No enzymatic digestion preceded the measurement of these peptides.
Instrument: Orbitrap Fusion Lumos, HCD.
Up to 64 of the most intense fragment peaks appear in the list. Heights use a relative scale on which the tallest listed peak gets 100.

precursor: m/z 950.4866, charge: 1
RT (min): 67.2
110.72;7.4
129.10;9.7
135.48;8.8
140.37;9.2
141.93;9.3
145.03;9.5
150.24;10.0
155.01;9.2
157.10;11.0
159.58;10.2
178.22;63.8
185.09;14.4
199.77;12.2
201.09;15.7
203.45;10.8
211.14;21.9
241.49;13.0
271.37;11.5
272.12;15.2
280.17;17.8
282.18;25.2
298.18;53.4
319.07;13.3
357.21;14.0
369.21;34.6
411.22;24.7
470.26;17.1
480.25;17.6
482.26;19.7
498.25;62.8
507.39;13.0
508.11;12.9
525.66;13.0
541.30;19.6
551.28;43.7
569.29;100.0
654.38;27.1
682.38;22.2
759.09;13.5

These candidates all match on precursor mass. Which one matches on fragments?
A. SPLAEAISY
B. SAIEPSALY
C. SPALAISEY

Candidate A. Ion types: b and y; matched: 6 for A, 1 for B and 2 for C.

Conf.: very high, 99%
Peak annotations: b6 = 569.29; b5 = 498.25; b3 = 298.18; b6-H2O = 551.28; b4 = 369.21; a7 = 654.38; internal PLA = 282.18; internal PLAE = 411.22; b7 = 682.38; internal PL = 211.14; internal PLAEA = 482.26; a6 = 541.30; b5-H2O = 480.25; a5 = 470.26; internal AE = 201.09; internal AEA = 272.12; b2 = 185.09; a2 = 157.10